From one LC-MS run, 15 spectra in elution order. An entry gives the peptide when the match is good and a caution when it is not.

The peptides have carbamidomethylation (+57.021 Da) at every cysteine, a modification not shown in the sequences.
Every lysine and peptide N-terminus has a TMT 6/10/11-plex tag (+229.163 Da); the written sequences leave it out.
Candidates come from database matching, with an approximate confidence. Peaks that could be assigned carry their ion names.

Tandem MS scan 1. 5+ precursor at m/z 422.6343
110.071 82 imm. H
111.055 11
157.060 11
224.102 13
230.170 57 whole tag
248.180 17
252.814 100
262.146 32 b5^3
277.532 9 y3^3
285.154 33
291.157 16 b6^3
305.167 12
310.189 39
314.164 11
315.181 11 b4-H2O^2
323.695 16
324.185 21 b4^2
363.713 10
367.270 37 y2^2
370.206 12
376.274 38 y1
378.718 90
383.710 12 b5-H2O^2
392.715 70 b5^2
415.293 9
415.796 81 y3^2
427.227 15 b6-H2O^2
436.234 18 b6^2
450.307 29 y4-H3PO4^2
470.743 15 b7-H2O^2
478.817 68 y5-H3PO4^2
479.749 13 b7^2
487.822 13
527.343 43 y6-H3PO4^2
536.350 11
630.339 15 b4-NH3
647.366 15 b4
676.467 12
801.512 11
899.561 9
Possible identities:
  RSSSHSSPGS(ph)PKK (0.55)
  RSSSHSS(ph)PGSPKK (0.30)
  RSSSHS(ph)SPGSPKK (0.15)
Too few site-determining ions to place the modification firmly.
Protein's organism: Homo sapiens

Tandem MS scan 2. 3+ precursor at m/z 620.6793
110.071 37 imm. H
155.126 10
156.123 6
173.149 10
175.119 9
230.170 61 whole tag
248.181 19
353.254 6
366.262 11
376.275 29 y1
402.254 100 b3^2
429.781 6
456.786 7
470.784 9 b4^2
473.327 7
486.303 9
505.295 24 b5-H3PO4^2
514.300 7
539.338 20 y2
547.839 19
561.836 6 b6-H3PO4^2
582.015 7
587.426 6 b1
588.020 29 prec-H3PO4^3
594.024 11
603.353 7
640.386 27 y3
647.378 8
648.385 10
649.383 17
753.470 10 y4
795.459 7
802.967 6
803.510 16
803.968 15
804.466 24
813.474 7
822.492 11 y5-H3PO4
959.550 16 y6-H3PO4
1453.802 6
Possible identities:
  KTDHS(ph)ITYK (0.99)
Formula: C72[13C]12H138N16[15N]3O25P
Protein's organism: Homo sapiens

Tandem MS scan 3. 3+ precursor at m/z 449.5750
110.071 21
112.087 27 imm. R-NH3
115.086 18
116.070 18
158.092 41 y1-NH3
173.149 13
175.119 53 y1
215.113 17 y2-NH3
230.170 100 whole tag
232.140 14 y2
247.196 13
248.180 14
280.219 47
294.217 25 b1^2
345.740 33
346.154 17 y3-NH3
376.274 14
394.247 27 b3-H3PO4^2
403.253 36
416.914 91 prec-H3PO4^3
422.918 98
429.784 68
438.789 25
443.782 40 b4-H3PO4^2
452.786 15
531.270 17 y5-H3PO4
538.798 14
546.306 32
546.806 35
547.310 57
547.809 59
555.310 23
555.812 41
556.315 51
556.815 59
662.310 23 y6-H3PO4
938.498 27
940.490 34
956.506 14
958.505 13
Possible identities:
  KMS(ph)VMGR (0.99)
Formula: C48[13C]8H102N13[15N]2O16PS2
Protein's organism: Homo sapiens

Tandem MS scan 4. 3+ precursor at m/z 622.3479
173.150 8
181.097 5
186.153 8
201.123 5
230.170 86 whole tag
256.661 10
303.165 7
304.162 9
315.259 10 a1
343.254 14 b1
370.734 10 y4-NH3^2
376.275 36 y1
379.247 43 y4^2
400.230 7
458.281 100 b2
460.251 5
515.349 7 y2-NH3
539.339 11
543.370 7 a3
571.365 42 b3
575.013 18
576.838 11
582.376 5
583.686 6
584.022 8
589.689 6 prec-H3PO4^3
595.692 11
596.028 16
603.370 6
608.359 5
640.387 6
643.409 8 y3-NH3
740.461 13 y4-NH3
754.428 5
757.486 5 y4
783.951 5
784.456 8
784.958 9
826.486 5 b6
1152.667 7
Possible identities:
  LDIPTGTT(ph)PQRK (0.70)
  LDIPTGT(ph)TPQRK (0.25)
Too few site-determining ions to place the modification firmly.
Protein's organism: Homo sapiens

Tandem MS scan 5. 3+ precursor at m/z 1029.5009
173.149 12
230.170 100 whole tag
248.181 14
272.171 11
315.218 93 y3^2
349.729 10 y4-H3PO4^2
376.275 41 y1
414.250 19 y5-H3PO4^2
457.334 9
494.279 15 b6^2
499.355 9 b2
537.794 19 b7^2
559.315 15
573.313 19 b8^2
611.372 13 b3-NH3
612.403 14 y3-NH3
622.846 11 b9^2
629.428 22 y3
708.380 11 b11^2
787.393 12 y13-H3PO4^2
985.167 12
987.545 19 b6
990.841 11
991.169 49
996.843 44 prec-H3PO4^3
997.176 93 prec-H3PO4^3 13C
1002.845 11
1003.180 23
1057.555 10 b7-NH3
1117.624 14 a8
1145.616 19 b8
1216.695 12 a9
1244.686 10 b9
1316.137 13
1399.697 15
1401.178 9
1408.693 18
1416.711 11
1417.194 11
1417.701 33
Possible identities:
  LREVMESAVGNSSGSGQNEES(ph)PRK (0.90)
Formula: C117[13C]8H211N36[15N]2O48PS
Protein's organism: Homo sapiens

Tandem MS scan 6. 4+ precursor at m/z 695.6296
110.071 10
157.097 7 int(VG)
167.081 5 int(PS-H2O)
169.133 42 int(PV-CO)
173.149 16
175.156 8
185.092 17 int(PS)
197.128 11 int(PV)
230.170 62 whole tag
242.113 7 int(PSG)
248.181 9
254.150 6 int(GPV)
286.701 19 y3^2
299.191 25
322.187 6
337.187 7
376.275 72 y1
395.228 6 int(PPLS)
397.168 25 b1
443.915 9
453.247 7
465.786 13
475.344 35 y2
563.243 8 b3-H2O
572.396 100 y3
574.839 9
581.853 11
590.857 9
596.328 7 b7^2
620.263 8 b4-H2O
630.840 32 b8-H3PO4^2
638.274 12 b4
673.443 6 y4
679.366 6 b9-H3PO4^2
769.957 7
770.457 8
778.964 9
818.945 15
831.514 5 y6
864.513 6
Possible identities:
  S(ph)PSGPVKS(ph)PPLSPVGTTPVK (0.80)
  S(ph)PSGPVKSPPLS(ph)PVGTTPVK (0.10)
  S(ph)PS(ph)GPVKSPPLSPVGTTPVK (0.10)
Too few site-determining ions to place the modification firmly.
Protein's organism: Homo sapiens

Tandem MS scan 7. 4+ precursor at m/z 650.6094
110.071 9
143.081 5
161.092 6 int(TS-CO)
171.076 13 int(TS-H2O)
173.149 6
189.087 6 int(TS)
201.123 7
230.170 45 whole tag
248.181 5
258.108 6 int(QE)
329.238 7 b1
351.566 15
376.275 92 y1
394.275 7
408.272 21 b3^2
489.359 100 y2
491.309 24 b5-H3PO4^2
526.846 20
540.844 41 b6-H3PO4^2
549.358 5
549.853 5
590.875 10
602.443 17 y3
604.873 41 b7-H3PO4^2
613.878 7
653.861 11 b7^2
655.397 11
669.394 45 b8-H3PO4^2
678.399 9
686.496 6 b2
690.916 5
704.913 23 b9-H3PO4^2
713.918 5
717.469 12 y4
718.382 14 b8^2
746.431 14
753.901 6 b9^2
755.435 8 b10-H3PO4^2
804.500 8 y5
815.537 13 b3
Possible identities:
  VKEPS(ph)VQEATSTSDILK (0.99)
Formula: C102[13C]12H195N23[15N]3O39P
Protein's organism: Homo sapiens

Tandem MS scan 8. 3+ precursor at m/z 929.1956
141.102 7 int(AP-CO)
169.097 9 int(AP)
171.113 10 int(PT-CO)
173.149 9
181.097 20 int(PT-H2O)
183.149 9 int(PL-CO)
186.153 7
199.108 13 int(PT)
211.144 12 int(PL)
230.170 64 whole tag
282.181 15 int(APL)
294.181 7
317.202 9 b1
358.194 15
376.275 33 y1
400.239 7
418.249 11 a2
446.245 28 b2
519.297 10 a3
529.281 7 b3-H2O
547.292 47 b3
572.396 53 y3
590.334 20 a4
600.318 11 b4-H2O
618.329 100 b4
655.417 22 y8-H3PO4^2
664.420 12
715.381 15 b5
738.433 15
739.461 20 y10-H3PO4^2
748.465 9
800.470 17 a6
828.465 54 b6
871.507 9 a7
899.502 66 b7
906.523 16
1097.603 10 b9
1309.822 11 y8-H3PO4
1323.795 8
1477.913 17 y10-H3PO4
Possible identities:
  SETAPLAPTIPAPAEKT(ph)PVK (0.99)
Formula: C115[13C]12H213N25[15N]3O38P
Protein's organism: Homo sapiens

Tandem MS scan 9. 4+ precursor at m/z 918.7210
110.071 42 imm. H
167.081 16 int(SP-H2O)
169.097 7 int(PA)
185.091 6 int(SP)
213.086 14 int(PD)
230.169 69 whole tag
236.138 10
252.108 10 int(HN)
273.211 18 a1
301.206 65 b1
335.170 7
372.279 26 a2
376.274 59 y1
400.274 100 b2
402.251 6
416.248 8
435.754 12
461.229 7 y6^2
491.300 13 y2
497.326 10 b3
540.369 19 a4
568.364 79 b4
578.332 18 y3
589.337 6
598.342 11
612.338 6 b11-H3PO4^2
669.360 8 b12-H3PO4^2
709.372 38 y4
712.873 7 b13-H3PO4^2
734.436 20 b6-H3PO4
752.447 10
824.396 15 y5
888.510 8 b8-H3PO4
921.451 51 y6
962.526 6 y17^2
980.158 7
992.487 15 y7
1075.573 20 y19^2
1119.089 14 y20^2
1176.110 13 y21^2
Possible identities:
  AVPAPS(ph)PGPTHNSPELGRPPAAGVLAPDMSDK (0.90)
  AVPAPSPGPT(ph)HNSPELGRPPAAGVLAPDMSDK (0.05)
Too few site-determining ions to place the modification firmly.
Formula: C152[13C]8H258N41[15N]2O51PS
Protein's organism: Homo sapiens

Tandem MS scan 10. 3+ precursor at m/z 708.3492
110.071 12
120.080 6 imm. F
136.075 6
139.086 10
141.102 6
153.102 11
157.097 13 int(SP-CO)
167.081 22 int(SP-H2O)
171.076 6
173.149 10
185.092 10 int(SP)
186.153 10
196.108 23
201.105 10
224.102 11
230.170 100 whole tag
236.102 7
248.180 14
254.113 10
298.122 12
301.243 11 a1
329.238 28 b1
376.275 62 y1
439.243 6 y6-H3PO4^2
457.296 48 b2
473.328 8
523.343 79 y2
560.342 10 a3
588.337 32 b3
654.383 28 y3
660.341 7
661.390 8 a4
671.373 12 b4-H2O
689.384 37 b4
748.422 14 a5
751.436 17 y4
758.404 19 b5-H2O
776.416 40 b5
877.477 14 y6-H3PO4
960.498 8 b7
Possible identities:
  VQMTSPSSTGS(ph)PMFK (0.98)
Formula: C83[13C]8H150N19[15N]2O30PS2
Protein's organism: Homo sapiens

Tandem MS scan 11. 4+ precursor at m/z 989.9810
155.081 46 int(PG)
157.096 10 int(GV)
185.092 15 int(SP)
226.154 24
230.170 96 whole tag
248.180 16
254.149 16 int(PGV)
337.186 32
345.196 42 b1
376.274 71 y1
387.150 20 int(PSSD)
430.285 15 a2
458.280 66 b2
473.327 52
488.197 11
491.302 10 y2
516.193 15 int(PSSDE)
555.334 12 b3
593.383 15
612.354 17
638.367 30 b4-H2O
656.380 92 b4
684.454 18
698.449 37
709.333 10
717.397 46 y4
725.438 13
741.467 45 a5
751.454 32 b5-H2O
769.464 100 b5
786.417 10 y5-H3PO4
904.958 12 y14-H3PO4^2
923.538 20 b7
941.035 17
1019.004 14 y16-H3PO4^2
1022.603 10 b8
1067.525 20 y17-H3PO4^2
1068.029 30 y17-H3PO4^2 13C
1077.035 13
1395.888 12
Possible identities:
  DLPTIPGVTSPSSDEPPMEASQSHLRNS(ph)PEDK (0.75)
  DLPTIPGVTSPSSDEPPMEASQS(ph)HLRNSPEDK (0.05)
  DLPTIPGVTSPSSDEPPMEAS(ph)QSHLRNSPEDK (0.05)
Too few site-determining ions to place the modification firmly.
Protein's organism: Homo sapiens

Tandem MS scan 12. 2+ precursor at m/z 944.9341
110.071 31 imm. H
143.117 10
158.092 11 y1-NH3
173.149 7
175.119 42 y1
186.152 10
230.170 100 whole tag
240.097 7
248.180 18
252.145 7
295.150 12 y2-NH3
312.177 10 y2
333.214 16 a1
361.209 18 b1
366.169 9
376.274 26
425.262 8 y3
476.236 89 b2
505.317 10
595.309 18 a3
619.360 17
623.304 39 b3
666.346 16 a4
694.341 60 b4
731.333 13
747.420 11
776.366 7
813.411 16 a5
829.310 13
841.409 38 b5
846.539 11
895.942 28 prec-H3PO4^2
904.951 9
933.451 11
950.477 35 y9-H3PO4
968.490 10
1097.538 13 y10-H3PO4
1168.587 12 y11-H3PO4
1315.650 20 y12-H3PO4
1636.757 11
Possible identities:
  MDFAFPGS(ph)TNSLHR (0.40)
  MDFAFPGSTNS(ph)LHR (0.30)
  MDFAFPGST(ph)NSLHR (0.25)
Too few site-determining ions to place the modification firmly.
Protein's organism: Homo sapiens

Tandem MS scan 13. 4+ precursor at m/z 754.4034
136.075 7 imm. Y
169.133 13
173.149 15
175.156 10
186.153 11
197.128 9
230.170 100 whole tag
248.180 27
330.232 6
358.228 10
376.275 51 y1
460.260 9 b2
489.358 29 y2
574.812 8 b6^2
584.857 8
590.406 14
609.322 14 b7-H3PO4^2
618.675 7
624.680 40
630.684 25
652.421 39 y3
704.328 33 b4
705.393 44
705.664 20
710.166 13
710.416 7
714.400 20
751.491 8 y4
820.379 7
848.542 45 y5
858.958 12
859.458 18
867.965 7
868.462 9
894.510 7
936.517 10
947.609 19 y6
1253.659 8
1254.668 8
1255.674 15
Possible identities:
  TEEDSKS(ph)IKS(ph)DVPVYLK (0.90)
  TEEDS(ph)KSIKS(ph)DVPVYLK (0.10)
Too few site-determining ions to place the modification firmly.
Formula: C117[13C]16H222N24[15N]4O45P2
Protein's organism: Homo sapiens

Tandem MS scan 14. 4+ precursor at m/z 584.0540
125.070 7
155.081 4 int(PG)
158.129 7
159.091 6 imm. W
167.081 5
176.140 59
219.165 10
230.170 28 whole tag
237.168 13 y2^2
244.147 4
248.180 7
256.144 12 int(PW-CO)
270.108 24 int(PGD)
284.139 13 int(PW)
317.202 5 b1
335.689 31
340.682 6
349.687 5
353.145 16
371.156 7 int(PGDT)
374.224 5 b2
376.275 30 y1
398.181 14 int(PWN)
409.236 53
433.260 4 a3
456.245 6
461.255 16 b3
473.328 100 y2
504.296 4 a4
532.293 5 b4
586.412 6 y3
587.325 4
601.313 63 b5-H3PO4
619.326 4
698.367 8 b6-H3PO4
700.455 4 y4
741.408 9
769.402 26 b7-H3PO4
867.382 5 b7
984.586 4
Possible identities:
  SGSAS(ph)PAPGDTLPWNLPK (0.98)
Formula: C96[13C]8H164N23[15N]2O33P
Protein's organism: Homo sapiens

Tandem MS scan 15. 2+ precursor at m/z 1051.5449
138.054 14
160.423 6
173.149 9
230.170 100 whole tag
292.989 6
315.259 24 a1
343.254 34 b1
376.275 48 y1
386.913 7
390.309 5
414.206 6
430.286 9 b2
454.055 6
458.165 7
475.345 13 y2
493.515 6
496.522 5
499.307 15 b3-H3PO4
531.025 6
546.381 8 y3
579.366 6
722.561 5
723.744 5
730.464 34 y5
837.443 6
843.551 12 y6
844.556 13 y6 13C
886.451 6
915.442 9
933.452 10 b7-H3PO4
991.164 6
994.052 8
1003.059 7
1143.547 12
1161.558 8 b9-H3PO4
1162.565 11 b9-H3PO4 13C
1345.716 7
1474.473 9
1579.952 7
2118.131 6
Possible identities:
  LSS(ph)GFDDIDLPSAVK (0.98)
Formula: C85[13C]8H151N18[15N]2O32P
Protein's organism: Homo sapiens

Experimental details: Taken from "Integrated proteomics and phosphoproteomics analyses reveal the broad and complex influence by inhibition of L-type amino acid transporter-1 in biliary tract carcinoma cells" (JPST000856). Biological source: Homo sapiens. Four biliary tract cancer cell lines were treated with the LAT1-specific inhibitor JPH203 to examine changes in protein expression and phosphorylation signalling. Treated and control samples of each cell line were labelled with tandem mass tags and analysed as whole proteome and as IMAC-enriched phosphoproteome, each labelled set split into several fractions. The sample: strain: HuCCT1; material: biliary tract cancer cells; extract: IMAC phosphopeptide enrichment. Digest: trypsin. Tandem mass spectra were obtained on Q Exactive.